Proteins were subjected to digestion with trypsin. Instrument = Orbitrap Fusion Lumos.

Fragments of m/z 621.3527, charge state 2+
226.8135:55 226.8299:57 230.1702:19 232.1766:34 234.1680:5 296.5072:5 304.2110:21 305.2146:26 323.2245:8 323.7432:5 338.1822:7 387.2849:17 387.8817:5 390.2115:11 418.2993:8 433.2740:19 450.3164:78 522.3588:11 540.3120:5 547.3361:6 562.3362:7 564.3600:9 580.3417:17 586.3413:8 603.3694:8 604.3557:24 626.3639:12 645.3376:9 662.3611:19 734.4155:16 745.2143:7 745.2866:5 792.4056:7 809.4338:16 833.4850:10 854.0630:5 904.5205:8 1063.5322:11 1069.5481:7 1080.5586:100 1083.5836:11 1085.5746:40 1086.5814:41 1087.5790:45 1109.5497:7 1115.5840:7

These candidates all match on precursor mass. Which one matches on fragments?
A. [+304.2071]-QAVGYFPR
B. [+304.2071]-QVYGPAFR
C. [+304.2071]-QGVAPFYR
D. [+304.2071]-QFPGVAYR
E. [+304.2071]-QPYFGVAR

(D)
Compare the matched b and y ions: 3 for A, 2 for B, 4 for C, 8 for D and 2 for E.

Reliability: high
Fragment matches: 305.2146 intact tag, 338.1822 y2, 433.2740 b1, 562.3362 b2-H2O, 580.3417 b2, 645.3376 y6-NH3, 662.3611 y6, 734.4155 b4, 792.4056 y7-NH3, 809.4338 y7, 833.4850 b5, 904.5205 b6